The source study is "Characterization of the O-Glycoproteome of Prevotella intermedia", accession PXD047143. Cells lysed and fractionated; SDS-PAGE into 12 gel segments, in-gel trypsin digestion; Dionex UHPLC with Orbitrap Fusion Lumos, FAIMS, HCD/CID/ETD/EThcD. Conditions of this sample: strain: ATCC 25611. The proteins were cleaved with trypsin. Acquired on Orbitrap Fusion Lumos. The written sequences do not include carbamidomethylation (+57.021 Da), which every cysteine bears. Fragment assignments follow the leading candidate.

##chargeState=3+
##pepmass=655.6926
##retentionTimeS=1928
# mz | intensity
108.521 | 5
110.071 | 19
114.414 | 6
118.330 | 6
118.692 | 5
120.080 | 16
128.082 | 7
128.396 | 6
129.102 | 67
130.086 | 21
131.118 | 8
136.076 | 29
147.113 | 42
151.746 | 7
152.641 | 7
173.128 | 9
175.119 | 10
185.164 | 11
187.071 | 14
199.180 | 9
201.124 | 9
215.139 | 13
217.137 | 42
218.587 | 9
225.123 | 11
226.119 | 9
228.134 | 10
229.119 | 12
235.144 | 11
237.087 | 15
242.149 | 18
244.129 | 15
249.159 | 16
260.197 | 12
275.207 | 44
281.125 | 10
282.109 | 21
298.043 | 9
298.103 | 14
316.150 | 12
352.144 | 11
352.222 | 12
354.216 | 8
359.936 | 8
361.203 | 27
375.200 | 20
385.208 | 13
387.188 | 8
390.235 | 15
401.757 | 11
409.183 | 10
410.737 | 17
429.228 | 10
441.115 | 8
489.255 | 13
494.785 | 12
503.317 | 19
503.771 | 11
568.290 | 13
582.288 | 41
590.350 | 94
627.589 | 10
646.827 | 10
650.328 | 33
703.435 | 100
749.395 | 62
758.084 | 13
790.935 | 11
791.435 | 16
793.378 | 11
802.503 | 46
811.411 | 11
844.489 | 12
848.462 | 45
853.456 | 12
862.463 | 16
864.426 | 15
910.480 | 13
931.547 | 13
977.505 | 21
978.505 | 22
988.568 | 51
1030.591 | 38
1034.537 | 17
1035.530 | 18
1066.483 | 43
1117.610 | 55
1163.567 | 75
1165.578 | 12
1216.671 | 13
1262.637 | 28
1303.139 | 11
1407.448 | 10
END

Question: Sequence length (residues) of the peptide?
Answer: It has 17 residues.

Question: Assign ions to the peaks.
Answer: 147.113 -> y1; 275.207 -> y2; 390.235 -> y3; 503.317 -> y4; 590.350 -> y5; 703.435 -> y6; 352.222 -> y6++; 802.503 -> y7; 401.757 -> y7++; 931.547 -> y8; 988.568 -> y9; 494.785 -> y9++; 1117.610 -> y10; 1216.671 -> y11; 790.935 -> y14++; 862.463 -> y15++; 242.149 -> b2; 385.208 -> b3; 650.328 -> b5; 749.395 -> b6; 375.200 -> b6++; 848.462 -> b7; 977.505 -> b8; 489.255 -> b8++; 1163.567 -> b10; 582.288 -> b10++; 1262.637 -> b11; 129.102 -> y1-H2O; 130.086 -> y1-NH3; 853.456 -> y15-H2O++; 225.123 -> b2-NH3; 173.128 -> internal IS-CO; 187.071 -> internal EG; 201.124 -> internal IS; 228.134 -> internal QV; 229.119 -> internal VE; 244.129 -> internal DK; 281.125 -> internal E(+14.02)H; 316.150 -> internal SID; 409.183 -> internal QE(+14.02)H; 110.071 -> imm H; 791.435 -> y14++ M+1; 978.505 -> b8 M+1

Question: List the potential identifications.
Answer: IQE(+14.02)HQVVEGEVISIDKK [90%]

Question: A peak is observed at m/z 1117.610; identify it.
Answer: The peak at m/z 1117.610 is the ion y10, which here means the last 10 residues (EGEVISIDKK), charge 1+.

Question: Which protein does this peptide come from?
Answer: Small ribosomal subunit protein bS1 (hbp, Q8VUE2), residues 42 to 58 (not unique: other genes encoding it, 3).